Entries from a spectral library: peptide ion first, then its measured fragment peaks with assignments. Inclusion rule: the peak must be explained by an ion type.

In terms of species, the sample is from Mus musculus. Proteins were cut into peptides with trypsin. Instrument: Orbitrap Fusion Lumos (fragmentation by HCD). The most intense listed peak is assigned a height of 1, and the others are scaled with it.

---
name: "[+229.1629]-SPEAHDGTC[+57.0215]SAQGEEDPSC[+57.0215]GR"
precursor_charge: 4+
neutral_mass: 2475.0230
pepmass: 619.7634
mz_array: [175.1188, 187.0711, 288.6316, 317.2017, 376.2008, 392.1709, 433.7143, 462.2247, 479.2025, 503.7437, 512.7488, 543.2972, 576.2559, 583.7587, 592.7639, 614.3345, 627.2743, 636.2805, 662.7939, 671.7982, 691.2834, 735.8295, 751.3927, 764.3397, 820.3260, 828.8605, 866.4241, 923.4479, 1006.3909]
intensity_array: [0.03, 0.06, 0.13, 0.05, 0.05, 0.08, 0.14, 0.12, 0.16, 0.15, 0.13, 0.07, 1.00, 0.07, 0.20, 0.12, 0.36, 0.18, 0.22, 0.09, 0.13, 0.07, 0.09, 0.05, 0.15, 0.05, 0.06, 0.05, 0.16]
ion: ["y1+", "int. GE", "y5++", "b1+", "b5++", "y3+", "b6++", "b7++", "y4+", "b8-H2O++", "b8++", "b3+", "y5+", "b9-H2O++", "b9++", "b4+", "b10-H2O++", "b10++", "b11-H2O++", "b11++", "y6+", "b12++", "b5+", "b13++", "y7+", "b14++", "b6+", "b7+", "y9+"]
Est. probability: 99%

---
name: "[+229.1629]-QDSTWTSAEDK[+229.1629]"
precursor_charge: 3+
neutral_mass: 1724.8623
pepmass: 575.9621
mz_array: [159.0764, 159.0917, 173.0920, 201.0871, 230.1702, 358.2291, 376.2758, 473.2559, 491.3028, 542.2774, 560.2877, 602.3348, 620.3452, 633.3404, 643.3248, 661.3354, 691.3822, 760.4028, 778.4141, 819.4146, 829.4030, 847.4137, 879.4611, 920.4654, 930.4509, 948.4655, 1017.4827]
intensity_array: [0.05, 0.59, 0.06, 0.07, 0.36, 0.09, 0.75, 0.28, 0.62, 0.05, 0.30, 0.13, 0.65, 0.22, 0.34, 1.00, 0.34, 0.05, 0.38, 0.23, 0.06, 0.25, 0.14, 0.04, 0.10, 0.09, 0.10]
ion: ["int. SA", "immonium W", "int. AE-CO", "int. AE", "whole tag", "b1+", "y1+", "b2+", "y2+", "b3-H2O+", "b3+", "y3-H2O+", "y3+", "a4+", "b4-H2O+", "b4+", "y4+", "y5-H2O+", "y5+", "a5+", "b5-H2O+", "b5+", "y6+", "a6+", "b6-H2O+", "b6+", "b7-H2O+"]
Est. probability: 99%